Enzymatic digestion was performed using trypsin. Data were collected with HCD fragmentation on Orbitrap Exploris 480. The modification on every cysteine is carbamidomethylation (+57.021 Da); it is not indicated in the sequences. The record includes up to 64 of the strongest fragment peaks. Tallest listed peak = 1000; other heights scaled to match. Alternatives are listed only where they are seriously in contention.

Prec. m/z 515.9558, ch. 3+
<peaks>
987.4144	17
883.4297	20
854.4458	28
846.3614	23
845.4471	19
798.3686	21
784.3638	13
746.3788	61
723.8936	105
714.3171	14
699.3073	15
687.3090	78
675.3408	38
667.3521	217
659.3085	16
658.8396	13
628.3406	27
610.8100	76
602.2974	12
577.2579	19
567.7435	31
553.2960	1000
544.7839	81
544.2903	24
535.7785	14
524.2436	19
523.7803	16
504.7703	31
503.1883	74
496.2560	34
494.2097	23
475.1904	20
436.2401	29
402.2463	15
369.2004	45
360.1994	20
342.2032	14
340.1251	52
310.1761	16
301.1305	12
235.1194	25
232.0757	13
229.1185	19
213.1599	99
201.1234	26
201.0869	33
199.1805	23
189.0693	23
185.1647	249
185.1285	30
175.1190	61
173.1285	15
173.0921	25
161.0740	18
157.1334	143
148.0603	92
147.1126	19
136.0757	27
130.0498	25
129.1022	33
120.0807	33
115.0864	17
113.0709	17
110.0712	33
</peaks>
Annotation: immonium H = 110.07 | y1 = 175.12 | a2 = 185.16 | internal LD-CO = 201.12 | b2 = 213.16 | internal LD = 229.12 | internal PH = 235.12 | internal LLD = 342.20 | y3 = 402.25 | y7^2 = 436.24 | y8-NH3^2 = 496.26 | y8^2 = 504.77 | y9-H2O^2 = 544.29 | y9-NH3^2 = 544.78 | y9^2 = 553.30 | y10-NH3^2 = 602.30 | y10^2 = 610.81 | y5 = 628.34 | y11-NH3^2 = 658.84 | y11^2 = 667.35 | y12^2 = 723.89 | y7-NH3 = 854.45
Possible peptides:
* VLLDPHSRPENLR - near certain
Modified residues: none; Monoisotopic mass: 1544.8423 Da; Explained intensity: 63%; Neutral mass: 1544.846 Da